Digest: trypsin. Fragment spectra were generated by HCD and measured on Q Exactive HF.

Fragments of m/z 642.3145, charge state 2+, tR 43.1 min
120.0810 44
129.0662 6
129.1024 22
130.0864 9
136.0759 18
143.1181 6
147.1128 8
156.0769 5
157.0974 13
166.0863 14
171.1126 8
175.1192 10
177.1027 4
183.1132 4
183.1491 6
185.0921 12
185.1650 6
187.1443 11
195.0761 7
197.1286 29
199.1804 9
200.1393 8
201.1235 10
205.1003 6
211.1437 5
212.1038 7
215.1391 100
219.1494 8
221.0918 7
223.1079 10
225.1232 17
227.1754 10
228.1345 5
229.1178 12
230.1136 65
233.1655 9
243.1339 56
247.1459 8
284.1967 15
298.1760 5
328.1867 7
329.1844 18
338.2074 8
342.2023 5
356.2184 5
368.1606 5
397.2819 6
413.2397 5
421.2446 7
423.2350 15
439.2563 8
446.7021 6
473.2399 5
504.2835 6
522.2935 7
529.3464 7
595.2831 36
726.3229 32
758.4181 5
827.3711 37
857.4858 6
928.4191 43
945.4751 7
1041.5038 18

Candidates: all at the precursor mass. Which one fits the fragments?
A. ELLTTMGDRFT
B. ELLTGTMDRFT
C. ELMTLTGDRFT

ELLTTMGDRFT, option A. Compare the matched b and y ions: 8 for A, 6 for B and 4 for C.

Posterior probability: 0.90
Fragment ions: 423.2350 is y3 +RFT | 595.2831 is y5 +GD | 726.3229 is y6 +M | 827.3711 is y7 +T | 928.4191 is y8 +T | 1041.5038 is y9 +L | 243.1339 is b2 +EL | 356.2184 is b3 +L | 225.1232 is b2-H2O | 338.2074 is b3-H2O | 439.2563 is b4-H2O | 215.1391 is a2 | 199.1804 is LL-CO internal | 227.1754 is LL internal | 120.0810 is imm. F